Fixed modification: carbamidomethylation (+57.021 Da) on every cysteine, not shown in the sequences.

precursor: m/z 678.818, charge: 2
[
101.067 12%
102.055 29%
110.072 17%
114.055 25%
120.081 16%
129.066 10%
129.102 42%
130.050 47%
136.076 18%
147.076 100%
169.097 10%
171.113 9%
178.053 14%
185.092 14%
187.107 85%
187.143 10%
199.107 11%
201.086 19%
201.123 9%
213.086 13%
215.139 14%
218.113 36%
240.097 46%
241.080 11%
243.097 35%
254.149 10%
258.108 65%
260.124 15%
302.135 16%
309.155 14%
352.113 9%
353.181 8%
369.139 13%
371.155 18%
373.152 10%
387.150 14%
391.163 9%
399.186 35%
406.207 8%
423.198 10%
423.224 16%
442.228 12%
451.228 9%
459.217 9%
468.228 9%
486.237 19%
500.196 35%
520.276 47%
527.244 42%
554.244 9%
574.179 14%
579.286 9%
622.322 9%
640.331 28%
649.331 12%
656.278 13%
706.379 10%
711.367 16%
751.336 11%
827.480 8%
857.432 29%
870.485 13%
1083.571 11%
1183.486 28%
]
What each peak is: 147.076 -> y1 +Q; 218.113 -> y2 +A; 857.432 -> y8; 114.055 -> b1 +(+42.01)-A; 243.097 -> b2 +E; 371.155 -> b3 +Q; 500.196 -> b4 +E; 129.066 -> y1-H2O; 130.050 -> y1-NH3; 201.086 -> y2-NH3; 442.228 -> y4-NH3; 302.135 -> internal TAE; 369.139 -> internal EQE-H2O; 387.150 -> internal EQE; 399.186 -> internal EPTA; 527.244 -> internal PTAEQ; 640.331 -> internal PTAEQL; 102.055 -> immonium E
Interpretation: (+42.01)-AEQEPTAEQLAQ
ID confidence: confident
Modified residues: acetylation on the N-terminus
Molecular formula: C56H89N15O24
Theoretical neutral mass: 1355.6205 Da
Matched intensity: 41%
Backbone bonds with an ion: 6 of 11
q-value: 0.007
Protein's organism: Mus musculus
Precursor neutral mass: 1355.621 Da

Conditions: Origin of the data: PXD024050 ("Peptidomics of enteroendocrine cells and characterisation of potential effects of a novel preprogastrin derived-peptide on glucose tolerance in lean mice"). Biological source: Mus musculus. Which protease was used? None; the peptides were measured undigested. Instrument = Q Exactive.